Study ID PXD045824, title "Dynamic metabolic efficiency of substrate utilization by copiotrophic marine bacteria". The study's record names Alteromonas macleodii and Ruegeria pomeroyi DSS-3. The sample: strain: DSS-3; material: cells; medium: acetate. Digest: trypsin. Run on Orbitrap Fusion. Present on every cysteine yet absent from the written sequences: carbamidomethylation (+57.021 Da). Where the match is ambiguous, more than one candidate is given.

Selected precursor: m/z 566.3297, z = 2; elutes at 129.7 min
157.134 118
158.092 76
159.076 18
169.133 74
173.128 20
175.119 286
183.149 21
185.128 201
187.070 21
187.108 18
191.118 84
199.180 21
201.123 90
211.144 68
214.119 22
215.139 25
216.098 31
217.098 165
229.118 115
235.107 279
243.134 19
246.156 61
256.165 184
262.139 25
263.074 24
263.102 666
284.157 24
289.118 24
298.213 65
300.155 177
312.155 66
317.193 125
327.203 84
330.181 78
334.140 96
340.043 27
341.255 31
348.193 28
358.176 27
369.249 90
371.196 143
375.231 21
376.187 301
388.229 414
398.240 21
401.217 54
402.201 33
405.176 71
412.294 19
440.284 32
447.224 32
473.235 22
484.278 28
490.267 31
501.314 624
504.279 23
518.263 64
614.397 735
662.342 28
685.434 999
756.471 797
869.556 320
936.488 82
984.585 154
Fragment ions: 175.119 -> y1 | 246.156 -> y2 | 317.193 -> y3 | 388.229 -> y4 | 501.314 -> y5 | 614.397 -> y6 | 685.434 -> y7 | 756.471 -> y8 | 869.556 -> y9 | 984.585 -> y10 | 263.102 -> b2 | 376.187 -> b3 | 447.224 -> b4 | 518.263 -> b5 | 158.092 -> y1-NH3 | 484.278 -> y10-NH3(2+) | 358.176 -> b3-H2O | 235.107 -> a2 | 348.193 -> a3 | 490.267 -> a5 | 157.134 -> int(LA-CO) | 185.128 -> int(LA) | 201.123 -> int(DL-CO) | 214.119 -> int(AAA) | 229.118 -> int(DL) | 256.165 -> int(LAA) | 298.213 -> int(ALI) | 300.155 -> int(DLA) | 327.203 -> int(IAAA) | 369.249 -> int(LAAL)
Suggested sequence: FDLAALIAAAR
How sure: 99%
Close rivals: none found
Molecular formula: C52H86N14O14 | Precursor mass error: +0.0 ppm | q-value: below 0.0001 | Protein's organism: Ruegeria pomeroyi